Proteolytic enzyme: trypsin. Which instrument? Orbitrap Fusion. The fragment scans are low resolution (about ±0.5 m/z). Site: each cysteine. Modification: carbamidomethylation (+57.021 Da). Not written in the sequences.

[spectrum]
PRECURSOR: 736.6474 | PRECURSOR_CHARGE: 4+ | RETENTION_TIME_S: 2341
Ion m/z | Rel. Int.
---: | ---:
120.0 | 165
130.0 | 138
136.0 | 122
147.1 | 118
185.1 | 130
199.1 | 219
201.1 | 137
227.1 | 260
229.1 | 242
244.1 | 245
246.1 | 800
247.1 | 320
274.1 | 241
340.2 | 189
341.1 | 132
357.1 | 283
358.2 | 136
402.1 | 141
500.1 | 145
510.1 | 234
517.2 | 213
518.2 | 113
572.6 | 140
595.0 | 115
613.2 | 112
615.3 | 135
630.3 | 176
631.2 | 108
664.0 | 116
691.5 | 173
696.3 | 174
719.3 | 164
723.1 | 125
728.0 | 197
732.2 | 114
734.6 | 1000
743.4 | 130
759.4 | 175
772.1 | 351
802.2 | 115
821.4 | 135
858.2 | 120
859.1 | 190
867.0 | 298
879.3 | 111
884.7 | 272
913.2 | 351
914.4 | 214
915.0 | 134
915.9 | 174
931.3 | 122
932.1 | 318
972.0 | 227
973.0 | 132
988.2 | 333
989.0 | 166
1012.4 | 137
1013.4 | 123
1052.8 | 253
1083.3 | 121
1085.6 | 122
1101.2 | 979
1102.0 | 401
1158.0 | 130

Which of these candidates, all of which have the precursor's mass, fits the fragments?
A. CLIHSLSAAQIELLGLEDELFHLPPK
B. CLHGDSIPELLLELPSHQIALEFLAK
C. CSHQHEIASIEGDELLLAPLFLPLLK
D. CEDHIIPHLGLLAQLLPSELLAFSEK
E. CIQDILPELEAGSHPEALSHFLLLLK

Answer: E
Tally of matched b and y ions: 9 for A, 3 for B, 3 for C, 4 for D and 18 for E.

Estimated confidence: confident
Fragment matches:
120.0 → F immonium
147.1 → y(1)
246.1 → a(2)
274.1 → b(2)
402.1 → b(3)
500.1 → b(4)-NH3
517.2 → b(4)
613.2 → b(5)-NH3
630.3 → b(5)
732.2 → prec-H2O++++
734.6 → y(20)+++
743.4 → b(6)
759.4 → y(13)++
772.1 → y(21)+++
867.0 → y(16)++
931.3 → b(17)++ or y(17)++
988.2 → y(18)++
1052.8 → y(19)++
1101.2 → y(20)++
1158.0 → y(21)++